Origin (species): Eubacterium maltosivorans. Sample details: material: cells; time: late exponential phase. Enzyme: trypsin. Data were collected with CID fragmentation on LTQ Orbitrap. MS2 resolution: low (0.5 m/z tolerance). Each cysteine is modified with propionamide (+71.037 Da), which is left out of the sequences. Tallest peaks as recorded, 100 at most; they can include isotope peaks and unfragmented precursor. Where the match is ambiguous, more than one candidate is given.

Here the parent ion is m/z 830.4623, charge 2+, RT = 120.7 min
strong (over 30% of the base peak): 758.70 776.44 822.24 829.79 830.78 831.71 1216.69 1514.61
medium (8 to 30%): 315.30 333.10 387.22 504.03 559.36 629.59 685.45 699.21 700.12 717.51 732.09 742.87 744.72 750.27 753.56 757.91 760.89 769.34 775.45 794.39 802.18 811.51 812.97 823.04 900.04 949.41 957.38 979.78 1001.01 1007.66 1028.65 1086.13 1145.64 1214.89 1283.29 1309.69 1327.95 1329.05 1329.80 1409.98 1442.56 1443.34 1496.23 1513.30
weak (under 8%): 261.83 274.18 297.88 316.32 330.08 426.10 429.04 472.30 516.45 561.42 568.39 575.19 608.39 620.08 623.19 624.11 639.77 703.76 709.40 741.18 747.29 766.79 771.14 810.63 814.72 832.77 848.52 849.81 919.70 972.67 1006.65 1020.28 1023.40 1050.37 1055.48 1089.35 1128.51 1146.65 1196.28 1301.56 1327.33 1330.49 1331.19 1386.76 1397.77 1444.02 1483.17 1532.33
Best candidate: NFALADEIRDALLAK (99%)
Modifications: none; Chemical formula: C74H122N20O23; Error: +6.5 ppm; Bond coverage: 7 of 14; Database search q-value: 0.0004
Assignments: 315.30 (b3-H2O); 333.10 (b3); 700.12 (y13^2+); 1028.65 (y9); 1128.51 (b10-NH3); 1145.64 (b10); 1146.65 (b10 isotope); 1214.89 (y11); 1216.69 (b11); 1327.95 (y12); 1329.05 (y12 isotope); 1329.80 (b12)